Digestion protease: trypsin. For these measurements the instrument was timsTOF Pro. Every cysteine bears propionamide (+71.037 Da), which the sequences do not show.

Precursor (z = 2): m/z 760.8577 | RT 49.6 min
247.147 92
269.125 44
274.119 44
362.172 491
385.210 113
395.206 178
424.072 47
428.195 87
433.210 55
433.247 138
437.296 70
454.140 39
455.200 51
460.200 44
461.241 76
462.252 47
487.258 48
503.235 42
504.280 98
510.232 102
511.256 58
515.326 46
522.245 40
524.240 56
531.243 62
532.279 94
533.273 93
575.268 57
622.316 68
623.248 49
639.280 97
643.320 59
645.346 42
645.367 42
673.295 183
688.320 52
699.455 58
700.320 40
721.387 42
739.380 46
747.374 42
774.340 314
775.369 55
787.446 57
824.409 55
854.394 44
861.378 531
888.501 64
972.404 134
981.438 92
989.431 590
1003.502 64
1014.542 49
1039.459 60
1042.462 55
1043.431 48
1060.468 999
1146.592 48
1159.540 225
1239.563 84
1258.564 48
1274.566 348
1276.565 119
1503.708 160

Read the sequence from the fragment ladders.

The precursor appears at m/z 760.8577 with charge 2+; its neutral mass is 1519.701 Da.

y ions: C-terminus first, starting mass water plus a proton (19.018):
y ion 395.206: +376.188 = unidentified residues
y ion 510.232: +115.026 = D
y ion 673.295: +163.063 = Y
y ion 774.340: +101.045 = T
y ion 861.378: +87.038 = S
y ion 989.431: +128.053 = Q
y ion 1060.468: +71.037 = A
y ion 1159.540: +99.072 = V
y ion 1274.566: +115.026 = D
Going from the last y ion to the whole peptide (MH+): 246.14 = possibly F + V (order not shown)

Reading from the N-terminal end, the b series starts at a proton (1.007):
b2 247.147: +246.140 = possibly F + V (order not shown)
b3 362.172: +115.025 = D
b4 461.241: +99.069 = V
b5 532.279: +71.038 = A
b7 747.374: +215.095 = possibly N + T, or Q + S (order not shown)

From these steps alone: [gap 246.140]DVAQSTYD[gap 376.188].

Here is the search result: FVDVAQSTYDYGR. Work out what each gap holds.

The gap of 246.140 is FV, calculated 246.137.
The gap of 376.188 is YGR, calculated 376.186.
The peptide's calculated mass is 1519.694 Da.

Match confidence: secure
Fragment annotation: b2 (247.15); b3 (362.17); internal VDVA (385.21); y3 (395.21); a4 (433.25); b4 (461.24); a5 (504.28); y4 (510.23); b5 (532.28); y5 (673.30); b7 (747.37); y6 (774.34); y7 (861.38); y8-NH3 (972.40); y8 (989.43); y9-H2O (1042.46); y9 (1060.47); y10 (1159.54); y11 (1274.57)